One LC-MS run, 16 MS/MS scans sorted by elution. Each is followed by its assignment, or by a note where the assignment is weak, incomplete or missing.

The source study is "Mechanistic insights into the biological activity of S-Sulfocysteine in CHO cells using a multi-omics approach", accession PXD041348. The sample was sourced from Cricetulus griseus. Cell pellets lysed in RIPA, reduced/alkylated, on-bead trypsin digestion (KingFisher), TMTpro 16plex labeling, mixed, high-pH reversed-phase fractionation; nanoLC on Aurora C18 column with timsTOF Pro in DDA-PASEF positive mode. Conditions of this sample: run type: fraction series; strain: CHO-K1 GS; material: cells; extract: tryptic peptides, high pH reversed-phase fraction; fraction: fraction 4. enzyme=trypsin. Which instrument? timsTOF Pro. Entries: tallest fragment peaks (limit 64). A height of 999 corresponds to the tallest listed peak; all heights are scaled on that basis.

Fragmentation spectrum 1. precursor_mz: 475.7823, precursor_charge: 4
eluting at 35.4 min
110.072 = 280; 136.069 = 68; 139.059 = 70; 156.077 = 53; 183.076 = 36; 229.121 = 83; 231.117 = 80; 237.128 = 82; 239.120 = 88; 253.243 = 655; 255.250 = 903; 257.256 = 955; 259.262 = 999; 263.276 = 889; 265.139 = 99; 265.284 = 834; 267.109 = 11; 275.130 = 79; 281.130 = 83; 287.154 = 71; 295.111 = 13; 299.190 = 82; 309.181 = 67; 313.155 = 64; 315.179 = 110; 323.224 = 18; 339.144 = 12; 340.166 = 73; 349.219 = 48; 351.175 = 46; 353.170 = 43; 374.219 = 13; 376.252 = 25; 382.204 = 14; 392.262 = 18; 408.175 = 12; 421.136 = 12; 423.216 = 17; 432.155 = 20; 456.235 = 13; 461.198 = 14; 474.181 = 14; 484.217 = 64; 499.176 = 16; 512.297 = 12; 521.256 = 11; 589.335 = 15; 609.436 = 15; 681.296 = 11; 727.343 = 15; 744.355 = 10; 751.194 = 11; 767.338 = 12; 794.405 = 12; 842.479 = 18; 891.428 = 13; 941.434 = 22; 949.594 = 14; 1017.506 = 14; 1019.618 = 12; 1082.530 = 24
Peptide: none found

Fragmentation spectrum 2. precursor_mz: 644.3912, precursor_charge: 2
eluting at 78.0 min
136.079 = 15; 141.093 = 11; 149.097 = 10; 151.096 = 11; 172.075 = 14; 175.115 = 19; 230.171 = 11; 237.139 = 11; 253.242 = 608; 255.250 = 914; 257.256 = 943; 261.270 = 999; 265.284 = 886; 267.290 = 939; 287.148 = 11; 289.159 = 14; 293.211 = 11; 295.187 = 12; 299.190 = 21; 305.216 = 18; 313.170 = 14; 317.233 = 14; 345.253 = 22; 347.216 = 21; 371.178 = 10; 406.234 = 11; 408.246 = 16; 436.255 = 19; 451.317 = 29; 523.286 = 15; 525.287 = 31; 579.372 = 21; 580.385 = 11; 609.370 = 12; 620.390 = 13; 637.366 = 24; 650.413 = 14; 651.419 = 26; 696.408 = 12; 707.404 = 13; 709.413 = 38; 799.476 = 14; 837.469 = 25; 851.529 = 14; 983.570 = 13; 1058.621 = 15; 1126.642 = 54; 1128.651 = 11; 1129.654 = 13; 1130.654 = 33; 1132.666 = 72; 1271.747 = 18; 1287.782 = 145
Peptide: no peptide assigned

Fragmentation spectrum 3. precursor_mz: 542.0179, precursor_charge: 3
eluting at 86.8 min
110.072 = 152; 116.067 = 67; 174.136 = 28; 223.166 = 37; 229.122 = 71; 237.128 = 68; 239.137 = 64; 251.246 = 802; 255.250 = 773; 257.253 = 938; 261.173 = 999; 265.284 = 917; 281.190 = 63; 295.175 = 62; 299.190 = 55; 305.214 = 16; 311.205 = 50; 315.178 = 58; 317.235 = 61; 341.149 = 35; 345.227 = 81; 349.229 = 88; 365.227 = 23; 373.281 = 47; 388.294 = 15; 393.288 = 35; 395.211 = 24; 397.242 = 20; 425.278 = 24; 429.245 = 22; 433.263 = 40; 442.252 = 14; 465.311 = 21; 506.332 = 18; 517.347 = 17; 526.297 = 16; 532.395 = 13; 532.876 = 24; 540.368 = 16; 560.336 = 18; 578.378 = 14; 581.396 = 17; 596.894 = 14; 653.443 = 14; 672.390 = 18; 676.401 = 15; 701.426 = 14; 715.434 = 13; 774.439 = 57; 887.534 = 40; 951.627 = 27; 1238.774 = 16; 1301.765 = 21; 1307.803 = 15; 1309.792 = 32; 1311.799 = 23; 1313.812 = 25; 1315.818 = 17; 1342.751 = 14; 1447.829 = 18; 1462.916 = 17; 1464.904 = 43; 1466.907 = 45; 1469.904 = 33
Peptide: [+304.2071]-K[+304.2071]ITLQSIGR
Chance of being right: 60%
What each peak is: y3 (345.227); y7 (774.439); y8 (887.534); b4++ (532.876); cleaved tag (305.214); b5++ (596.894)

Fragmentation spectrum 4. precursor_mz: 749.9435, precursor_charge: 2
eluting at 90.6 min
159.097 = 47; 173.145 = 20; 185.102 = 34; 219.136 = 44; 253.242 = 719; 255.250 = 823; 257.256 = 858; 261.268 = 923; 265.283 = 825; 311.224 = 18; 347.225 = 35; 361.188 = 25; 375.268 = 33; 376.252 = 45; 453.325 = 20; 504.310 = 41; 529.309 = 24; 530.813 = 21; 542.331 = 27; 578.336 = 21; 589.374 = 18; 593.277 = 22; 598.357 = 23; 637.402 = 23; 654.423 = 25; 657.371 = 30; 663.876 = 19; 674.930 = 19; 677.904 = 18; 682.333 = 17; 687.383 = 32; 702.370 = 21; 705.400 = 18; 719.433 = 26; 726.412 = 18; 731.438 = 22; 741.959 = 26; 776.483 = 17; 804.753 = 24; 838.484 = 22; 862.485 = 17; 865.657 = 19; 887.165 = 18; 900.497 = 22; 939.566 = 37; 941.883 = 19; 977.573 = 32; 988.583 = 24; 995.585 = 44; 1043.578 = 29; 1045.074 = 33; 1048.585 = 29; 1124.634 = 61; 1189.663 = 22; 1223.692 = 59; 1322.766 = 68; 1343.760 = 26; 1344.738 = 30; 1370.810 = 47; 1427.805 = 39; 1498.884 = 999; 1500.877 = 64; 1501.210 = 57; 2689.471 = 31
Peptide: [+304.2071]-AQSASLWK[+304.2071]
Chance of being right: 35%
What each peak is: p (1498.884); b1 (376.252); y6 (995.585); b2 (504.310); y6-H2O (977.573); b7 (1048.585); y2 (637.402); b6 (862.485)

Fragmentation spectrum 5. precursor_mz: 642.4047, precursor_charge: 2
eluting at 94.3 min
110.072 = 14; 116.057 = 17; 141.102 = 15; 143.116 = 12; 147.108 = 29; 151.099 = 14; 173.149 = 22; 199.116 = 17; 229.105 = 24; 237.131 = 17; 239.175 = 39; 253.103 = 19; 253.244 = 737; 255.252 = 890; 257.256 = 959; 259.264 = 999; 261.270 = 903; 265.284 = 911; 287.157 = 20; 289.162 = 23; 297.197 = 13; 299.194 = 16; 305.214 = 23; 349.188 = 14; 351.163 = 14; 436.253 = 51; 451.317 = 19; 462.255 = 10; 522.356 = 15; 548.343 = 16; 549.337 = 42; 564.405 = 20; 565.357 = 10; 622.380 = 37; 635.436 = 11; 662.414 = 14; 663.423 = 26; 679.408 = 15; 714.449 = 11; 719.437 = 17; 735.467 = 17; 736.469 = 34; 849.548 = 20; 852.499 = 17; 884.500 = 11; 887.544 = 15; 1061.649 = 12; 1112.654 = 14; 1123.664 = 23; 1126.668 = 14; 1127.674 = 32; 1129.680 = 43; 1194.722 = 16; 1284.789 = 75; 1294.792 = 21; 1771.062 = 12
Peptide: no confident match

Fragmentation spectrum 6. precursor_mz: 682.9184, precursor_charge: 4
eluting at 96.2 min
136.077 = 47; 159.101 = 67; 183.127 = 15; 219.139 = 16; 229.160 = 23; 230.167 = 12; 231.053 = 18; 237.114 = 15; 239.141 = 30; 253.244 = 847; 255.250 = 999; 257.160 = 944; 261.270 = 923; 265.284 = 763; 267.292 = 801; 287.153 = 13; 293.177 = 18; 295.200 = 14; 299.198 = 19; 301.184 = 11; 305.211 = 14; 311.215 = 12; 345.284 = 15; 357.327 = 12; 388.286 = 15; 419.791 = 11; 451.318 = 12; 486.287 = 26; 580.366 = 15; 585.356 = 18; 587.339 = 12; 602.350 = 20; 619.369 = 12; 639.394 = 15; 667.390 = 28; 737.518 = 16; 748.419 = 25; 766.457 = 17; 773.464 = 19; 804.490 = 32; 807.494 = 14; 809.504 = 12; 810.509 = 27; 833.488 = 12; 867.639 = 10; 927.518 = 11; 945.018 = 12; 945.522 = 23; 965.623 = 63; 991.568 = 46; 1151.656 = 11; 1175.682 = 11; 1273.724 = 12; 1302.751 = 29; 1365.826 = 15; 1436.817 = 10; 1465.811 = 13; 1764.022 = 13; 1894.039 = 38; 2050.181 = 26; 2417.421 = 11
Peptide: [+304.2071]-K[+304.2071]LDPGWK[+304.2071]PQVSEK[+304.2071]
Chance of being right: 90%
What each peak is: b3 (965.623); y6 (991.568); y3 (667.390); y4 (766.457); b1 (737.518); y2 (580.366); cleaved tag (305.211); y10 (1764.022); y1 (451.318)

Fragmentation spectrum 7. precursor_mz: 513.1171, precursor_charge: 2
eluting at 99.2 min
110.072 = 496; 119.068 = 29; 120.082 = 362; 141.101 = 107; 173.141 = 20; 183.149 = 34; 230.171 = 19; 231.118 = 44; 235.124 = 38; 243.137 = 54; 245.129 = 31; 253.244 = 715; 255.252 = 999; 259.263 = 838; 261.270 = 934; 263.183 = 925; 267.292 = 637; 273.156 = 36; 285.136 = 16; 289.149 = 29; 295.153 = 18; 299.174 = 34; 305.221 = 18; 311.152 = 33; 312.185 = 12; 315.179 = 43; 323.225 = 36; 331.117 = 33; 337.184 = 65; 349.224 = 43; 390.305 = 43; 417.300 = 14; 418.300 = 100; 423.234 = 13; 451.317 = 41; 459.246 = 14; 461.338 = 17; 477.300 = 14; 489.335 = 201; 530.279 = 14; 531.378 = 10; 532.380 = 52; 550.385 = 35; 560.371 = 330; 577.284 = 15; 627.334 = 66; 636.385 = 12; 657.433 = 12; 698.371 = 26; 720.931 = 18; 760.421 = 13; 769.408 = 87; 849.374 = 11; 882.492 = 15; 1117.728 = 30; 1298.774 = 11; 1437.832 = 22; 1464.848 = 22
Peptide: unknown

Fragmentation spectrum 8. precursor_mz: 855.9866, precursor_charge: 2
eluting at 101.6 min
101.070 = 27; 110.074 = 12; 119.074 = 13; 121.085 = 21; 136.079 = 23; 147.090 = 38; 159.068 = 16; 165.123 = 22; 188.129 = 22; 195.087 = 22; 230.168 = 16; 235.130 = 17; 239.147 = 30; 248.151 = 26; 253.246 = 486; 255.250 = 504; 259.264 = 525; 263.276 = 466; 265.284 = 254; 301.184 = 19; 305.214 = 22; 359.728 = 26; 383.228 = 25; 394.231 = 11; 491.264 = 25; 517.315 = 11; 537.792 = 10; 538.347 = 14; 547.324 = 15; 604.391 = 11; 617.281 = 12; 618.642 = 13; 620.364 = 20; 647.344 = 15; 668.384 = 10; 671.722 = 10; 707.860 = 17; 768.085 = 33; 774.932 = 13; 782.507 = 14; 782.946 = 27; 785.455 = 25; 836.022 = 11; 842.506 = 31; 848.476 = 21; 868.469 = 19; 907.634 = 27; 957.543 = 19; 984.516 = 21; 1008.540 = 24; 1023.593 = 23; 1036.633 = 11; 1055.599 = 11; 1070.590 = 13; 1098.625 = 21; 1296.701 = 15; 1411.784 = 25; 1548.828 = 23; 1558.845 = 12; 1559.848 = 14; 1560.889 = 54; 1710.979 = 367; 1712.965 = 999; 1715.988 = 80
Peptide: unidentified

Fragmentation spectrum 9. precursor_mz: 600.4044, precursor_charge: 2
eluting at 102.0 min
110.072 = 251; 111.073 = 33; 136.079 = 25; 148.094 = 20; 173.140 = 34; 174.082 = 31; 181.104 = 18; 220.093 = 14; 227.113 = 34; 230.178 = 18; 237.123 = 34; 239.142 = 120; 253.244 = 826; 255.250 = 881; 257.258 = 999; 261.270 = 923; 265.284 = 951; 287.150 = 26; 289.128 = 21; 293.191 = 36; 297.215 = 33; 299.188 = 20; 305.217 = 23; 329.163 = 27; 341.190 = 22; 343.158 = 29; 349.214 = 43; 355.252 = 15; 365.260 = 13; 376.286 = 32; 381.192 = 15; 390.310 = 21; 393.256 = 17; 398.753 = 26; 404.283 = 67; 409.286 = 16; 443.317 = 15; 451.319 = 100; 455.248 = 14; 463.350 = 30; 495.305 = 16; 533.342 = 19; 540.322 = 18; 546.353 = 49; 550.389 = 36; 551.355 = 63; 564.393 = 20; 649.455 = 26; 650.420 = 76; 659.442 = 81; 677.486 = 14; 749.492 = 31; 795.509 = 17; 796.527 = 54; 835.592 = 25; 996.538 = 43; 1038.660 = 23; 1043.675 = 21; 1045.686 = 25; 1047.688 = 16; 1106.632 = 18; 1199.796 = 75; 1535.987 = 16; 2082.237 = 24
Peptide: no reliable match

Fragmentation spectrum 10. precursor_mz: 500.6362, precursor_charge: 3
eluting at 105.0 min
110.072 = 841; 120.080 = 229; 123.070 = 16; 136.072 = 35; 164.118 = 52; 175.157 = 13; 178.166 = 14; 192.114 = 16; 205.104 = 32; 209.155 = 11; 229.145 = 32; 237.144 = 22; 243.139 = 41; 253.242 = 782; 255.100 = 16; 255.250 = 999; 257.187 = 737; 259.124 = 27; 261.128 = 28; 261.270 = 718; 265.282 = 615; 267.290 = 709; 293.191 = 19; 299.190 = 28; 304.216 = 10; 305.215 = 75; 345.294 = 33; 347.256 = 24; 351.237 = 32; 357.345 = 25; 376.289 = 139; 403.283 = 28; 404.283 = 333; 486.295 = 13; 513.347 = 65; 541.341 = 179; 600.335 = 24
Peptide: none found

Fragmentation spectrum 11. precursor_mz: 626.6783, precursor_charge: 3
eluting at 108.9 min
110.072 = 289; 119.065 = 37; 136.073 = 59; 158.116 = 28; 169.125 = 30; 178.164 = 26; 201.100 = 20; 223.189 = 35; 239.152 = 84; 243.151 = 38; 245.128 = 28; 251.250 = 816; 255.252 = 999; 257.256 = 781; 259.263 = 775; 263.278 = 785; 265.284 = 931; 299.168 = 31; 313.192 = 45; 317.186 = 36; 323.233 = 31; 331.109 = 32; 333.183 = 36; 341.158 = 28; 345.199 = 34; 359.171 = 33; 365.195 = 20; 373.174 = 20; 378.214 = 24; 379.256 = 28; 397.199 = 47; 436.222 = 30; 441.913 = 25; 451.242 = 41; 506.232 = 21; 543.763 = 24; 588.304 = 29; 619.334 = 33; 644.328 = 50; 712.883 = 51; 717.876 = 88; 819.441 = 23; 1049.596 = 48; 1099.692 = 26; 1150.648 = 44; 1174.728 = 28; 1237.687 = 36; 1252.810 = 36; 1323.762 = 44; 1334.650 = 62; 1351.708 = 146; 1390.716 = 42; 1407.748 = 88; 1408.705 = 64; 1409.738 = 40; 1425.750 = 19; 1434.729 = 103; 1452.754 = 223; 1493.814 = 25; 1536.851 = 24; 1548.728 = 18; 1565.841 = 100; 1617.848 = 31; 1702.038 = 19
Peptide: not identified

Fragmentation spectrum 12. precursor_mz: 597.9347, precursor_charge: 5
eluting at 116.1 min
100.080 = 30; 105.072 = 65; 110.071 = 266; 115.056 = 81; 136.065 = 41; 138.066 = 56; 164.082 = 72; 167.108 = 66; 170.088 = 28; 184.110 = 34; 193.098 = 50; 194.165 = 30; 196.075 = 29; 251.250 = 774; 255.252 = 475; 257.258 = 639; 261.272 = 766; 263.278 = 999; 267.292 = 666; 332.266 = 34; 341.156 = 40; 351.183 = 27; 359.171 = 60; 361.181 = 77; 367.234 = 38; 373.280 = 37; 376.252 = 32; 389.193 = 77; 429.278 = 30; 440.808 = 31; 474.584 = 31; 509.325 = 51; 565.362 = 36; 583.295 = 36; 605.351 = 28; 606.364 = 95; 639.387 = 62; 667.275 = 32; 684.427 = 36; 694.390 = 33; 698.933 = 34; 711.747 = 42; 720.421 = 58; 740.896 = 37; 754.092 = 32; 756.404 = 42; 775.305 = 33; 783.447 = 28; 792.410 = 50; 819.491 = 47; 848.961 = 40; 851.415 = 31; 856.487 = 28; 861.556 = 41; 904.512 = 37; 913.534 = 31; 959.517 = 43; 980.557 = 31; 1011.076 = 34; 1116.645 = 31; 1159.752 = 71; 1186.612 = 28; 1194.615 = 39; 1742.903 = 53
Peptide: unidentified

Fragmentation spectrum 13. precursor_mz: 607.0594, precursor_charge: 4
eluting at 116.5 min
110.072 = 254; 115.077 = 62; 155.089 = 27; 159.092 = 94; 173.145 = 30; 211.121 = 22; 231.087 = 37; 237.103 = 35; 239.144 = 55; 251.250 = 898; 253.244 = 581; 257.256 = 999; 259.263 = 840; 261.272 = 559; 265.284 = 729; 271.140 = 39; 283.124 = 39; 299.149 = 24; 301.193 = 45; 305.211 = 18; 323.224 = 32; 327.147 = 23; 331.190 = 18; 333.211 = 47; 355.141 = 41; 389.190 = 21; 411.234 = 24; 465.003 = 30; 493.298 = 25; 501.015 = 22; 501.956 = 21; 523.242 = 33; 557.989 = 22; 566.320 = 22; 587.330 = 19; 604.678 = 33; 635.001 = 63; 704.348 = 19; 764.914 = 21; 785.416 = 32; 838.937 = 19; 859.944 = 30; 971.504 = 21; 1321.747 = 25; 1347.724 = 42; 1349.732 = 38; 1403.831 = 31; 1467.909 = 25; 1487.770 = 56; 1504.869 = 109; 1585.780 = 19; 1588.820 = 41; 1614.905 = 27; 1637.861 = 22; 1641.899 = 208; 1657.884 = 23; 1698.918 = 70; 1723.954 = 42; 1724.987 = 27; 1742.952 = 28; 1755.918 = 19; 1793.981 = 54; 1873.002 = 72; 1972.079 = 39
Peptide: no reliable match

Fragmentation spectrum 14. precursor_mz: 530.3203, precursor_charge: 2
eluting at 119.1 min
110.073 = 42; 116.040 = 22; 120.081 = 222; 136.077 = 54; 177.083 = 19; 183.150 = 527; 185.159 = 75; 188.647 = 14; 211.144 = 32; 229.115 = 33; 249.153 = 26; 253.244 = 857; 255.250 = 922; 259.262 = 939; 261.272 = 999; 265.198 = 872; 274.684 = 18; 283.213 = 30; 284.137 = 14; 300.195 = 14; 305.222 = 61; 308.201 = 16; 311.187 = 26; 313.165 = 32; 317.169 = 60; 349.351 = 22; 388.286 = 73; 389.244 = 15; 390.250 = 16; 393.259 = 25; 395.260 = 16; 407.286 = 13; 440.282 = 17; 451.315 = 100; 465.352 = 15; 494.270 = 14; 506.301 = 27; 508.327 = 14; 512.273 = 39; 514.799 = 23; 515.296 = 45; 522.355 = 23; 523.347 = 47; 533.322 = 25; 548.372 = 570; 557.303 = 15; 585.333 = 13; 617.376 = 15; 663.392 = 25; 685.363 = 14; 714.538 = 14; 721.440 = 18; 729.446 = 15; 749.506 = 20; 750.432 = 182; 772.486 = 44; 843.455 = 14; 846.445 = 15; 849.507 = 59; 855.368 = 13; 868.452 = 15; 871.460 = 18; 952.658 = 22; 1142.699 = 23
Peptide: none found

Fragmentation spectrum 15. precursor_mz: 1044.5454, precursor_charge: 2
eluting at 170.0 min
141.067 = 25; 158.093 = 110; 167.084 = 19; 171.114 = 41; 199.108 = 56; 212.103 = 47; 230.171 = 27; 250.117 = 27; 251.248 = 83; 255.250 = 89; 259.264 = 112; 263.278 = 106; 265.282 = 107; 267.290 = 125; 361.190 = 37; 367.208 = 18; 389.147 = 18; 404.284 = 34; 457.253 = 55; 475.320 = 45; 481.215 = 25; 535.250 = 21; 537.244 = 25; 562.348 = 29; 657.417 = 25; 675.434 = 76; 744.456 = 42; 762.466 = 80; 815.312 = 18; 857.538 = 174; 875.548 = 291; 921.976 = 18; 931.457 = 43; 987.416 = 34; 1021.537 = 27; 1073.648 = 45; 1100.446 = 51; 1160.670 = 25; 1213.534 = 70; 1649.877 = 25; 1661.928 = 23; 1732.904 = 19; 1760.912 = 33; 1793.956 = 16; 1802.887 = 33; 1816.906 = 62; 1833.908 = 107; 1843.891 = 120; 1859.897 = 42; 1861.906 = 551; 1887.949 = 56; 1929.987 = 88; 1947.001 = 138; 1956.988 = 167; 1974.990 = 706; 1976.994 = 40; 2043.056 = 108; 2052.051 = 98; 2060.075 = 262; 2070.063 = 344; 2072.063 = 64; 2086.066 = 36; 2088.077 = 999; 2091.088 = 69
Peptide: no peptide assigned

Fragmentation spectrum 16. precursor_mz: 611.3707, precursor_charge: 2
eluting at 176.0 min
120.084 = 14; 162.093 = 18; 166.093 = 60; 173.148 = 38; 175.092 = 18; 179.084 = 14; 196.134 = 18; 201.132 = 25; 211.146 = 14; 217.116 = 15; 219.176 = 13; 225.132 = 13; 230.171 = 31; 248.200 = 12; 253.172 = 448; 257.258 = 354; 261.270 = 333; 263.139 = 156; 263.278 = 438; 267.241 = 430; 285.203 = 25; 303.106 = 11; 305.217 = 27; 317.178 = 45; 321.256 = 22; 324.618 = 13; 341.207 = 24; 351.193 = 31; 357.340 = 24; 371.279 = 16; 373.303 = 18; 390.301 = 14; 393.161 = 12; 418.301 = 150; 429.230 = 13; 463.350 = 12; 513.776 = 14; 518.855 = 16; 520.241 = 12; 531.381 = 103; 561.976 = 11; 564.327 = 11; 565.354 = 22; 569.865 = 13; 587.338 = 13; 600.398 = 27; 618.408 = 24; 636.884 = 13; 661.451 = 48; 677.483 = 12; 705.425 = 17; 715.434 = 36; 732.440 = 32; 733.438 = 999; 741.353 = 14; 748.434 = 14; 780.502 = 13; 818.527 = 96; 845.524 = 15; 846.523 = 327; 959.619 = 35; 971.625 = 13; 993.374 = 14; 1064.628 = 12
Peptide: unassigned